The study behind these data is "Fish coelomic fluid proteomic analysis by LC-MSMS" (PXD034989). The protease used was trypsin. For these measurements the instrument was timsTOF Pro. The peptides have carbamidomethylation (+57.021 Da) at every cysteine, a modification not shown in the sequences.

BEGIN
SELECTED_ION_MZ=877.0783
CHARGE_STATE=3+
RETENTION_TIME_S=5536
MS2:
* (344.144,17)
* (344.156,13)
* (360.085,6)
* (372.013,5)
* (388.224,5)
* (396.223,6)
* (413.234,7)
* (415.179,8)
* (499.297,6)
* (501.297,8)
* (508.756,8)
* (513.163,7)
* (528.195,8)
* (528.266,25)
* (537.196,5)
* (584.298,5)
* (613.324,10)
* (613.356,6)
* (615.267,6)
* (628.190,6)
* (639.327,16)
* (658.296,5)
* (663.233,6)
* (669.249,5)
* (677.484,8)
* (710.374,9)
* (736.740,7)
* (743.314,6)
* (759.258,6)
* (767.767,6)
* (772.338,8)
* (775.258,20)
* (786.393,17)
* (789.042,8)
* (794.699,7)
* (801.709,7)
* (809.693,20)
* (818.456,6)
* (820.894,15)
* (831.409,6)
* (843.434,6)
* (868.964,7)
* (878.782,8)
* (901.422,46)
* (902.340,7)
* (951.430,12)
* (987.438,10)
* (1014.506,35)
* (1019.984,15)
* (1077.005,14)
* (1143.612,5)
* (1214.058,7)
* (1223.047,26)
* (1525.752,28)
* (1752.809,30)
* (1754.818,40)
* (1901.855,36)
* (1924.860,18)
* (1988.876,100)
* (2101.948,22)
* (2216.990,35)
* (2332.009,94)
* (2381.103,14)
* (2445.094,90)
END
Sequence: AILDDLSM[Oxidation]DDYFSIIDFNHNVR
Match confidence: high, 99%
PTMs: oxidation on M8; Monoisotopic mass: 2628.2166 Da; Matched intensity: 62%; Bond coverage: 12 of 21; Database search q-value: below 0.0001; Observed mass: 2628.213 Da
Peak identities: 344.144 internal-LDD, 388.224 y(3), 413.234 b(4), 528.266 b(5), 639.327 y(5), 710.374 b(7)-H2O, 786.393 y(6), 901.422 y(7), 951.430 y(15)++, 1014.506 y(8), 1214.058 y(20)-H2O++, 1223.047 y(20)++, 1754.818 y(14), 1901.855 y(15), 1988.876 y(16), 2101.948 y(17), 2216.990 y(18), 2332.009 y(19), 2381.103 y(20)-CH4SO, 2445.094 y(20)